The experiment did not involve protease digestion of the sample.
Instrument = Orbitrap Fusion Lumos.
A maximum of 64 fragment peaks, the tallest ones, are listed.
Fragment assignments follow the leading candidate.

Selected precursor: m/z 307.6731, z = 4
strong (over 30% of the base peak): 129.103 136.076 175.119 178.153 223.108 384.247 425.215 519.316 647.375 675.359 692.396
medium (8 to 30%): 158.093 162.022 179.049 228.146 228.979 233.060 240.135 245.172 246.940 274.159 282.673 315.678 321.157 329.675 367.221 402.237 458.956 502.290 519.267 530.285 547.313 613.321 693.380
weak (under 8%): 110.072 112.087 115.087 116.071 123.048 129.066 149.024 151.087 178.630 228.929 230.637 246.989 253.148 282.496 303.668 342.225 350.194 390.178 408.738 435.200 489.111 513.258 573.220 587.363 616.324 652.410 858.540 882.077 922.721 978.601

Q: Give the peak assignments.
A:
ion	m/z
y(1)	175.119
y(3)	425.215
b(2)	228.146
b(3)	384.247
b(4)	547.313
b(4)++	274.159
b(6)++	402.237
y(1)-NH3	158.093
y(2)-NH3	321.157
b(3)-NH3	367.221
b(4)-NH3	530.285
b(5)-NH3++	329.675
a(4)	519.316
int ARYQ	519.267
immonium R-NH3	112.087
immonium Y	136.076

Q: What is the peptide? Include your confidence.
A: RARYQKSYR - confident, 99%

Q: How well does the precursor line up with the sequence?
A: m/z calculated: 307.6731. Resulting error: 0.0 ppm.